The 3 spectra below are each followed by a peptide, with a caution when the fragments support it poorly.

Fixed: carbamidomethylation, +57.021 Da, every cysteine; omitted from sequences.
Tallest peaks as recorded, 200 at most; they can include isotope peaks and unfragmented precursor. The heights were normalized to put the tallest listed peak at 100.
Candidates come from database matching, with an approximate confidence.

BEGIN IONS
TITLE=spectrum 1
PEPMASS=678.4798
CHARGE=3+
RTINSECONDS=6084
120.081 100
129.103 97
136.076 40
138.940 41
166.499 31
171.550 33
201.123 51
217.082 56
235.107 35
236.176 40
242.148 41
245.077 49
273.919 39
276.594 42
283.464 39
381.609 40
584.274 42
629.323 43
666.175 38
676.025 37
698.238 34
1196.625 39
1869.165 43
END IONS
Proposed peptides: unknown

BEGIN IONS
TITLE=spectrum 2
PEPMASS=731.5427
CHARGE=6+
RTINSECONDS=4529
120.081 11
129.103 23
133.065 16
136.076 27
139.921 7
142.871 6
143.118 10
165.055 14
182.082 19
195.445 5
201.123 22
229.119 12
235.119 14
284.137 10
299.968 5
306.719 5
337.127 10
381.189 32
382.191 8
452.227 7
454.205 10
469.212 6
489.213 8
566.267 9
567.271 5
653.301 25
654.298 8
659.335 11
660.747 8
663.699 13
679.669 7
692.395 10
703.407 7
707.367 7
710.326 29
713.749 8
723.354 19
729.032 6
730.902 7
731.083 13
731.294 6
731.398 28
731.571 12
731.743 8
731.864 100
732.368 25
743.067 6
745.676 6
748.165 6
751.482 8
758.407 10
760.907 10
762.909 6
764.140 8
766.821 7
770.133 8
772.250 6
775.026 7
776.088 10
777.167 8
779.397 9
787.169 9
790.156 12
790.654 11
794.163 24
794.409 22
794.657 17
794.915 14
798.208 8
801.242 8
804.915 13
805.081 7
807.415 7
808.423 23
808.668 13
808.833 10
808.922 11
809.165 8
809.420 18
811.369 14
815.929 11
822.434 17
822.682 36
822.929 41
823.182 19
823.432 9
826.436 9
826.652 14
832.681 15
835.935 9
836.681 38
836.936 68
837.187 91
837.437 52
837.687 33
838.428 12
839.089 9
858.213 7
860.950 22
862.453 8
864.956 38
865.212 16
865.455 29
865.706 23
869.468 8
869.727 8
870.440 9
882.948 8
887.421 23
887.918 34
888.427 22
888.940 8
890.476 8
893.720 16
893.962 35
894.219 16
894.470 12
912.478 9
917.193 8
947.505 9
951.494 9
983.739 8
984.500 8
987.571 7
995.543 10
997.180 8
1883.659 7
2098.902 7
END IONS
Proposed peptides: unidentified

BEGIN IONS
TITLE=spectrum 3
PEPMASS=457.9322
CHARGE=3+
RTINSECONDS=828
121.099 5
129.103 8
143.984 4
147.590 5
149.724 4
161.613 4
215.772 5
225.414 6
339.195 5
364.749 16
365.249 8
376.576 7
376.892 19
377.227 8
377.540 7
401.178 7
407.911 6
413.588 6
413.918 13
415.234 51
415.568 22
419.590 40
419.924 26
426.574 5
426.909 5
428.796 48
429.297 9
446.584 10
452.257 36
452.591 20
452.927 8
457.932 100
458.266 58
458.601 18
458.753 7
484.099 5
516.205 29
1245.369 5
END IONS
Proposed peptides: {"DERDGRVKRLK": "60%"}
Ions assigned: y7 2+ at 428.80, y9 3+ at 376.58, y10 3+ at 419.59, b3 at 401.18, b4 at 516.21, y1-H2O at 129.10, precursor-NH3 3+ at 452.26, precursor 3+ at 457.93, y10 3+ isotope at 419.92, y7 2+ isotope at 429.30, precursor-NH3 3+ isotope at 452.59, precursor-NH3 3+ 2nd isotope at 452.93, precursor 3+ isotope at 458.27, precursor 3+ 2nd isotope at 458.60

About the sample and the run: The sample was obtained from Trichoplusia ni. Recorded for this sample: strain: High Five cells; material: purified recombinant human UBR4/KCMF1/CALM1 complex with copurified insect proteins; extract: HisTrap affinity and size-exclusion purification. Enzyme used for proteolysis: Asp-N. Data were collected with HCD fragmentation on Orbitrap Exploris 480.